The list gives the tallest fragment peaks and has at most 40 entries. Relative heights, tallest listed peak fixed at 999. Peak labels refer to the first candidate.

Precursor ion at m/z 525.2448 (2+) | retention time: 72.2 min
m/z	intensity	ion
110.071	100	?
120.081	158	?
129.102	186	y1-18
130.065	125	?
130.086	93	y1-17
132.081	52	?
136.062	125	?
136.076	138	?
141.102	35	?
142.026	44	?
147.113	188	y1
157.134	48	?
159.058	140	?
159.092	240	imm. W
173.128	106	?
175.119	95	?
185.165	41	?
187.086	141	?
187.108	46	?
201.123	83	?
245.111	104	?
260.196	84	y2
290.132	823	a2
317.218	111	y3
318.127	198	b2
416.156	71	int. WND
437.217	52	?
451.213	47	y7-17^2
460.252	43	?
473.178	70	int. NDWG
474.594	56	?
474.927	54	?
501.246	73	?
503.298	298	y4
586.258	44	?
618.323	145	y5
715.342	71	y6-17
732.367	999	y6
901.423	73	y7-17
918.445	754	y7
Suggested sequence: MWNDWGLK
Probability correct: 0.99
Molecular formula: C49H68N12O12S; Error: -4.7 ppm; Intensity explained: 70%; Bond coverage: 7 of 7; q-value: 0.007; Neutral mass: 1048.475 Da

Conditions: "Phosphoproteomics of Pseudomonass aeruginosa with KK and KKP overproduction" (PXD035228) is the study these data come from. Taxonomy: Pseudomonas aeruginosa PAO1. Enzyme: trypsin. Instrument = Q Exactive HF; fragmentation = HCD.